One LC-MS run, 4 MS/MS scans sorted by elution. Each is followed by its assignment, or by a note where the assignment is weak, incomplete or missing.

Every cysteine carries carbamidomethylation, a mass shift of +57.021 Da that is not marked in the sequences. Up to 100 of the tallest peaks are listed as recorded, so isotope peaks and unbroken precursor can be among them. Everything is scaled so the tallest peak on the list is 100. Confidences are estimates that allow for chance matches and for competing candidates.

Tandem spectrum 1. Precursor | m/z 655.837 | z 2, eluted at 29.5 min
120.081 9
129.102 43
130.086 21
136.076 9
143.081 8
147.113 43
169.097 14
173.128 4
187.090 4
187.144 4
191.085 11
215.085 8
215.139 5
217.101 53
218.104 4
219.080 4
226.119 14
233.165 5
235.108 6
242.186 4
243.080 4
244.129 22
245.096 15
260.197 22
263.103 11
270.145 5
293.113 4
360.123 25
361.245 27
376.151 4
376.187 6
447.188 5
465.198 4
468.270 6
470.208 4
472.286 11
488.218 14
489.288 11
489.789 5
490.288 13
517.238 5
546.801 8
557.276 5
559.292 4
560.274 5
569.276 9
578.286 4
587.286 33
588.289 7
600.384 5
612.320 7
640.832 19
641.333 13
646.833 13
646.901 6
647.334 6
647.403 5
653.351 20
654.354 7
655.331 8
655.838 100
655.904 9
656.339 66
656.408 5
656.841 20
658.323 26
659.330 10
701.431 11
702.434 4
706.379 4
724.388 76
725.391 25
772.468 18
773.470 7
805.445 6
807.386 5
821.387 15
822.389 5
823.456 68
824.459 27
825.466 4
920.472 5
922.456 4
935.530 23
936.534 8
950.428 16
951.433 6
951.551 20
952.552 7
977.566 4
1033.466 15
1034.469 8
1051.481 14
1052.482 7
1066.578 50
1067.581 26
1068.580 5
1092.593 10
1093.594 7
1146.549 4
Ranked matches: unidentified
Observed mass: 1309.659 Da

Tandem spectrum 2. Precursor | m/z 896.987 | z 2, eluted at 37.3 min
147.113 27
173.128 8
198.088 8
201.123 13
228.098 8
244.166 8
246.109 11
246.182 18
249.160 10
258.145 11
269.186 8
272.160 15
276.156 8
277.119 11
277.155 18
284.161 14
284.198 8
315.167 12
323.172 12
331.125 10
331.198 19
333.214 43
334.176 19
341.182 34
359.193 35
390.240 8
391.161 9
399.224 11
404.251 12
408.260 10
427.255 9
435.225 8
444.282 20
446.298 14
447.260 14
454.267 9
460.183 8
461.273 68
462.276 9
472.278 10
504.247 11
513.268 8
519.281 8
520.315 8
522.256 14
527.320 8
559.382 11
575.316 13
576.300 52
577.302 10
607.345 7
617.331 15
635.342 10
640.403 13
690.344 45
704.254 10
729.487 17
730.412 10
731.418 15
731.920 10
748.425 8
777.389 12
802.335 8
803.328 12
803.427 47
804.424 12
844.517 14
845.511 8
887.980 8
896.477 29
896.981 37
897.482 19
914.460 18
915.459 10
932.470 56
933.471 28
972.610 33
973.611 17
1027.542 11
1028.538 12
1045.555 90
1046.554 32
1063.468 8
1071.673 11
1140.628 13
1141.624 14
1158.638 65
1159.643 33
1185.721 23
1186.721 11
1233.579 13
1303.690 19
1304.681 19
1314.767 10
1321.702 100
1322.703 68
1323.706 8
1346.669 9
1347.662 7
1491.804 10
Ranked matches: {"LSTGIYLIELNN[Deamidated]GKEK": "probable", "LSTGIYLIELN[Deamidated]NGKEK": "outside chance"}
Calculated monoisotopic mass: 1791.9618 Da
Bond coverage: 14 of 15
Observed mass: 1791.959 Da
Matched peaks, assuming the first: 147.11 [y(1)], 276.16 [y(2)], 404.25 [y(3)], 461.27 [y(4)], 576.30 [y(5)], 690.34 [y(6)], 803.43 [y(7)], 932.47 [y(8)], 1045.56 [y(9)], 1158.64 [y(10)], 1321.70 [y(11)], 1491.80 [y(13)], 201.12 [b(2)], 359.19 [b(4)], 472.28 [b(5)], 635.34 [b(6)], 748.43 [b(7)], 258.15 [y(2)-H2O], 914.46 [y(8)-H2O], 1027.54 [y(9)-H2O], 1140.63 [y(10)-H2O], 1303.69 [y(11)-H2O], 1304.68 [y(11)-NH3], 284.16 [b(3)-H2O], 341.18 [b(4)-H2O], 454.27 [b(5)-H2O], 617.33 [b(6)-H2O], 730.41 [b(7)-H2O], 173.13 [a(2)], 331.20 [a(4)], 444.28 [a(5)], 607.35 [a(6)], 887.98 [precursor-H2O++], 228.10 [int. STG-H2O], 246.11 [int. STG], 249.16 [int. IY-CO], 272.16 [int. TGI], 277.16 [int. IY], 315.17 [int. GKE], 334.18 [int. GIY], 390.24 [int. IYL], 435.23 [int. TGIY], 447.26 [int. GIYL], 519.28 [int. YLIE], 462.28 [y(4) isotope], 577.30 [y(5) isotope], 804.42 [y(7) isotope], 915.46 [y(8)-H2O isotope], 933.47 [y(8) isotope], 1028.54 [y(9)-H2O isotope], 1046.55 [y(9) isotope], 1141.62 [y(10)-H2O isotope], 1159.64 [y(10) isotope], 1322.70 [y(11) isotope], 1323.71 [y(11) 2nd isotope]

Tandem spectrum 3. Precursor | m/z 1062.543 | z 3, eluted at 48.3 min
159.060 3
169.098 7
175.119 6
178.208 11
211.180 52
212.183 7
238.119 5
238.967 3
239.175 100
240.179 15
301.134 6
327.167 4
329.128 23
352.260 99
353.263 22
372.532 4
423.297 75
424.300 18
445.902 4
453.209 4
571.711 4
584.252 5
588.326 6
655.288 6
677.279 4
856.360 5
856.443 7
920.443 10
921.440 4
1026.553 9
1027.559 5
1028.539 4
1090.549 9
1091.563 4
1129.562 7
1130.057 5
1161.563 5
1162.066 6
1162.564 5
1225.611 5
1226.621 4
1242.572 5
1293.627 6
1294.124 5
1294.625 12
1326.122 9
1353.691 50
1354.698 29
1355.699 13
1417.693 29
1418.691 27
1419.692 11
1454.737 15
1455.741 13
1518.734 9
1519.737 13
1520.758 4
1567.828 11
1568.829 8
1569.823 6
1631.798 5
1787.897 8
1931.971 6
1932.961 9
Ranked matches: {"[Delta:H(2)C(2)]-VLIALPACPSAAGSGYLTPTEGINAM[Oxidation]HYLR": "uncertain"}
Observed mass: 3184.607 Da
Matched peaks: 175.12 [y(1)], 588.33 [y(4)], 920.44 [y(7)], 1090.55 [y(9)], 1417.69 [y(12)], 1518.73 [y(13)], 1161.56 [y(22)++], 239.18 [b(2)], 352.26 [b(3)], 423.30 [b(4)], 856.44 [y(7)-CH4SO], 1026.55 [y(9)-CH4SO], 1353.69 [y(12)-CH4SO], 1454.74 [y(13)-CH4SO], 1567.83 [y(14)-CH4SO], 1931.97 [y(18)-CH4SO], 1129.56 [y(22)-CH4SO++], 211.18 [a(2)], 169.10 [int. PA], 327.17 [int. PSAA], 329.13 [int. PAC], 584.25 [int. PACPSA], 212.18 [a(2) isotope], 240.18 [b(2) isotope], 353.26 [b(3) isotope], 424.30 [b(4) isotope], 921.44 [y(7) isotope], 1027.56 [y(9)-CH4SO isotope], 1130.06 [y(22)-CH4SO++ isotope], 1162.07 [y(22)++ isotope], 1162.56 [y(22)++ 2nd isotope], 1354.70 [y(12)-CH4SO isotope], 1355.70 [y(12)-CH4SO 2nd isotope], 1418.69 [y(12) isotope], 1419.69 [y(12) 2nd isotope], 1455.74 [y(13)-CH4SO isotope], 1519.74 [y(13) isotope], 1568.83 [y(14)-CH4SO isotope], 1569.82 [y(14)-CH4SO 2nd isotope], 1932.96 [y(18)-CH4SO isotope]

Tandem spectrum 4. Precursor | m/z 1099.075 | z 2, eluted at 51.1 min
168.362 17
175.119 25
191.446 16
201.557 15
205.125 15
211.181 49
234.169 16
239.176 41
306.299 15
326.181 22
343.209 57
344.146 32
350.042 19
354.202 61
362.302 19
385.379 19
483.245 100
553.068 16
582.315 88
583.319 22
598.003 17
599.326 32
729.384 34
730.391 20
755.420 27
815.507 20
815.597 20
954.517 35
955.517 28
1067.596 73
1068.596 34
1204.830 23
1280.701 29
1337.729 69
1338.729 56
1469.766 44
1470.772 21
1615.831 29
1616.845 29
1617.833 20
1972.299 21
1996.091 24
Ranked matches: {"[Delta:H(2)C(2)]-LVDEVFMGNVIQAGVGQAPAR": "probable"}
Calculated monoisotopic mass: 2196.1361 Da
Bond coverage: 13 of 20
Observed mass: 2196.135 Da
Matched peaks: 175.12 [y(1)], 343.21 [y(3)], 599.33 [y(6)], 755.42 [y(8)], 954.52 [y(10)], 1067.60 [y(11)], 1280.70 [y(13)], 1337.73 [y(14)], 1615.83 [y(16)], 239.18 [b(2)], 354.20 [b(3)], 483.25 [b(4)], 582.32 [b(5)], 729.38 [b(6)], 326.18 [y(3)-NH3], 211.18 [a(2)], 344.15 [int. VDE], 583.32 [b(5) isotope], 730.39 [b(6) isotope], 955.52 [y(10) isotope], 1068.60 [y(11) isotope], 1338.73 [y(14) isotope], 1616.85 [y(16) isotope]

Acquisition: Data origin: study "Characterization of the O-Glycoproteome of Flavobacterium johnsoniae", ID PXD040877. Sampled organism(s): Flavobacterium johnsoniae UW101. Experimental condition: strain: UW101; extract: SDS-PAGE gel bands, trypsin digest. Digestion was done with trypsin. The instrument was Orbitrap Fusion Lumos.